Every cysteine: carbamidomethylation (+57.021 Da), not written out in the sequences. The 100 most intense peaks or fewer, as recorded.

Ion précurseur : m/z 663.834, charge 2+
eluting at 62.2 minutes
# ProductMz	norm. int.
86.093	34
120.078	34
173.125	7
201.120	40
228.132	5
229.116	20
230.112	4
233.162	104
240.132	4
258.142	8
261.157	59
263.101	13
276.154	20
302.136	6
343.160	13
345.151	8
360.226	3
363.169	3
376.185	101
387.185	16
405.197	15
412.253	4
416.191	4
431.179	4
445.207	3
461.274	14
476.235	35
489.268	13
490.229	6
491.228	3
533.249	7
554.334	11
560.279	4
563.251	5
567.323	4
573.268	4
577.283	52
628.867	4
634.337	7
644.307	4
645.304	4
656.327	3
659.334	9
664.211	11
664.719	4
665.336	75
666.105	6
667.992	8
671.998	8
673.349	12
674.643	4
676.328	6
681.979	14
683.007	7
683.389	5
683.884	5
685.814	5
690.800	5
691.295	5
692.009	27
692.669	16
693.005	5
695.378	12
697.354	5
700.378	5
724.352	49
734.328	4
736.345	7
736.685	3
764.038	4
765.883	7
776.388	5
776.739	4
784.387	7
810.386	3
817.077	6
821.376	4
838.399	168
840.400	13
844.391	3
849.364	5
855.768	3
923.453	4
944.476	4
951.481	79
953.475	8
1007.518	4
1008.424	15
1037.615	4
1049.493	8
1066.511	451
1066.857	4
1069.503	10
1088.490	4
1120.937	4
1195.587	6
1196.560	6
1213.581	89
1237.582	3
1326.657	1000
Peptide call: IFDINFTAEEK
Posterior probability: 99%
Next best: none
Modifications: none | Elemental formula: C61H91N13O20 | Matched intensity: 80% | Bonds covered: 9 of 10 | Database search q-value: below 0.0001 | Source protein: Malate dehydrogenase (CPM_0403, A0A1N5T270) | Location: 288-298 | Protein's organism: Cuniculiplasma divulgatum | Order taken from the database: E10-K11
Identified fragments:
y2 276.154
y3 405.197
y4 476.235
y5 577.283
y6 724.352
y7 838.399
y8 951.481
y9 1066.511
y10 1213.581
b2 261.157
b3 376.185
b4 489.268
y2-H2O 258.142
y3-H2O 387.185
y7-NH3 821.376
y9-NH3 1049.493
y10-NH3 1196.560
a2 233.162
a4 461.274
parent 1326.657
int IN 228.132
int DI 229.116
int FD 263.101
int TAE 302.136
int DIN 343.160
int NFT 363.169
int TAEE 431.179
int FDIN 490.229
int FDIN iso1 491.228

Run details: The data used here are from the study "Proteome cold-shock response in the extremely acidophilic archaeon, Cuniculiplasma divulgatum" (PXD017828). Sample origin: Cuniculiplasma divulgatum. Cells bead-beaten in ammonium bicarbonate with protease inhibitors; RapiGest denaturation, DTT/iodoacetamide, overnight trypsin digestion; glycophosphorylase B standard spiked; nanoACQUITY UPLC with SYNAPT G2-Si label-free quantification. Digestion: trypsin.